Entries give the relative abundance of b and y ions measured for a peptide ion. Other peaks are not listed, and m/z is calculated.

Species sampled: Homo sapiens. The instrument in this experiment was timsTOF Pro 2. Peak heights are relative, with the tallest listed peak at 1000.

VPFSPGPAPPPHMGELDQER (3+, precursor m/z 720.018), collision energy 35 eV
1) 431.2289=185 [b4]
2) 432.2201=283 [y3]
3) 528.2817=181 [b5]
4) 547.2471=203 [y4]
5) 557.7509=449 [y9++]
6) 585.3031=275 [b6]
7) 591.3087=297 [b12++]
8) 606.2773=446 [y10++]
9) 654.8037=348 [y11++]
10) 682.3559=83 [b7]
11) 703.3301=283 [y12++]
12) 753.3930=192 [b8]
13) 787.3750=250 [y14++]
14) 789.3737=98 [y6]
15) 815.8857=264 [y15++]
16) 846.3952=272 [y7]
17) 864.4121=1000 [y16++]
18) 907.9282=333 [y17++]
19) 977.4357=257 [y8]
20) 981.4623=177 [y18++]
21) 1114.4946=330 [y9]
22) 1211.5474=159 [y10]
23) 1405.6528=199 [y12]
24) 1630.7642=235 [y15]

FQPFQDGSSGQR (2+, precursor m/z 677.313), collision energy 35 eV
1) 276.1343=851 [b2]
2) 447.2310=425 [y4]
3) 534.2631=622 [y5]
4) 591.2845=1000 [y6]
5) 648.3140=465 [b5]
6) 706.3115=378 [y7]
7) 834.3701=362 [y8]
8) 981.4385=559 [y9]
9) 1078.4912=646 [y10]

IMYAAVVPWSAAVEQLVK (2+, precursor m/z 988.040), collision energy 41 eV
1) 245.1318=784 [b2]
2) 408.1952=560 [b3]
3) 479.2323=536 [b4]
4) 487.3239=456 [y4]
5) 550.2694=632 [b5]
6) 616.3665=280 [y5]
7) 649.3378=1000 [b6]
8) 748.4062=88 [b7]
9) 786.4720=384 [y7]
10) 857.5091=344 [y8]
11) 944.5411=304 [y9]
12) 1118.5703=784 [b10]
13) 1130.6205=312 [y10]
14) 1227.6732=424 [y11]
15) 1326.7416=608 [y12]
16) 1425.8101=168 [y13]
17) 1616.8141=296 [b15]

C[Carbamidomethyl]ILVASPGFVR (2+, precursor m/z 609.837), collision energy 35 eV
1) 274.1220=597 [b2]
2) 274.1874=437 [y2]
3) 387.2061=260 [b3]
4) 421.2558=287 [y3]
5) 486.2745=304 [b4]
6) 557.3116=298 [b5]
7) 575.3300=608 [y5]
8) 662.3621=442 [y6]
9) 733.3992=613 [y7]
10) 832.4676=420 [y8]
11) 945.5516=1000 [y9]
12) 1044.5547=238 [b10]
13) 1058.6357=276 [y10]

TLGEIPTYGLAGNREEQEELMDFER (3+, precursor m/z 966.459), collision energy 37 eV
1) 215.1390=625 [b2]
2) 272.1605=325 [b3]
3) 401.2031=792 [b4]
4) 451.2299=292 [y3]
5) 514.2872=1000 [b5]
6) 611.3399=233 [b6]
7) 786.9045=525 [b15++]
8) 926.9102=592 [y15++]
9) 932.4724=367 [b9]
10) 1093.4946=392 [y18++]
11) 1192.5448=392 [y20++]
12) 1196.5253=875 [y9]
13) 1249.0868=333 [y21++]
14) 1287.6580=425 [b13]
15) 1325.5677=358 [y10]
16) 1342.1189=517 [y23++]

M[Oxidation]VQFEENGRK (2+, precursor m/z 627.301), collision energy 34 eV
1) 375.1697=606 [b3]
2) 474.2783=596 [y4]
3) 603.3209=846 [y5]
4) 651.2807=250 [b5]
5) 732.3635=644 [y6]
6) 879.4319=1000 [y7]
7) 951.3876=192 [b8]
8) 1007.4905=250 [y8]
9) 1106.5588=529 [y9]

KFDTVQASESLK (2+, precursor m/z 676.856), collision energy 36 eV
1) 347.2289=776 [y3]
2) 391.1976=1000 [b3]
3) 492.2453=880 [b4]
4) 563.3035=358 [y5]
5) 591.3137=776 [b5]
6) 634.3406=925 [y6]
7) 762.3992=911 [y7]
8) 861.4677=821 [y8]
9) 962.5153=582 [y9]
10) 1006.4840=925 [b9]
11) 1077.5422=776 [y10]
12) 1093.5160=911 [b10]
13) 1224.6107=716 [y11]

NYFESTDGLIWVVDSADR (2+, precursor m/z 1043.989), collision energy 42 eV
1) 290.1459=764 [y2]
2) 425.1819=446 [b3]
3) 448.2150=1000 [y4]
4) 554.2245=773 [b4]
5) 563.2420=773 [y5]
6) 641.2566=691 [b5]
7) 662.3104=427 [y6]
8) 761.3788=682 [y7]
9) 857.3312=782 [b7]
10) 914.3527=563 [b8]
11) 947.4581=464 [y8]
12) 1027.4368=300 [b9]
13) 1060.5422=100 [y9]
14) 1140.5208=473 [b10]
15) 1230.6477=527 [y11]
16) 1345.6747=273 [y12]
17) 1425.6685=436 [b12]

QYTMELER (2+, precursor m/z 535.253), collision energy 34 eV
1) 417.2456=290 [y3]
2) 546.2882=389 [y4]
3) 677.3287=121 [y5]
4) 778.3763=1000 [y6]
5) 941.4397=300 [y7]

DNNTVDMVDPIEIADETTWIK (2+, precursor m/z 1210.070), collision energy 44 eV
1) 445.1678=306 [b4]
2) 544.2361=659 [b5]
3) 648.3715=529 [y5]
4) 659.2631=670 [b6]
5) 790.3036=506 [b7]
6) 889.3720=1000 [b8]
7) 963.4782=306 [y8]
8) 1004.3989=694 [b9]
9) 1076.5623=835 [y9]
10) 1530.7687=224 [y13]

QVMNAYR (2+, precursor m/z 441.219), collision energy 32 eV
1) 338.1823=1000 [y2]
2) 473.2177=574 [b4]
3) 523.2623=750 [y4]
4) 654.3028=611 [y5]
5) 753.3712=426 [y6]

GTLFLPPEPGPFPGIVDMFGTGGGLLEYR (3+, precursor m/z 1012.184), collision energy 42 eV
1) 708.3348=788 [y13++]
2) 807.4359=818 [y7]
3) 855.4611=894 [b8]
4) 864.4574=1000 [y8]
5) 965.5051=970 [y9]
6) 1169.5950=636 [y11]
7) 1253.6565=667 [b12]

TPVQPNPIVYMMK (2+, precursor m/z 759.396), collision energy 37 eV
1) 278.1533=786 [y2]
2) 298.1761=924 [b3]
3) 409.1938=614 [y3]
4) 426.2347=993 [b4]
5) 523.2875=234 [b5]
6) 572.2571=186 [y4]
7) 637.3304=531 [b6]
8) 671.3255=483 [y5]
9) 847.4672=393 [b8]
10) 881.4623=1000 [y7]
11) 946.5356=545 [b9]
12) 995.5052=76 [y8]
13) 1092.5580=841 [y9]
14) 1109.5990=179 [b10]
15) 1220.6166=159 [y10]
16) 1319.6851=331 [y11]

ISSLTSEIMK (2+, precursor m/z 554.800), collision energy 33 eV
1) 391.2374=1000 [y3]
2) 607.3120=815 [y5]
3) 708.3597=444 [y6]
4) 718.3618=741 [b7]
5) 908.4758=383 [y8]
6) 995.5078=679 [y9]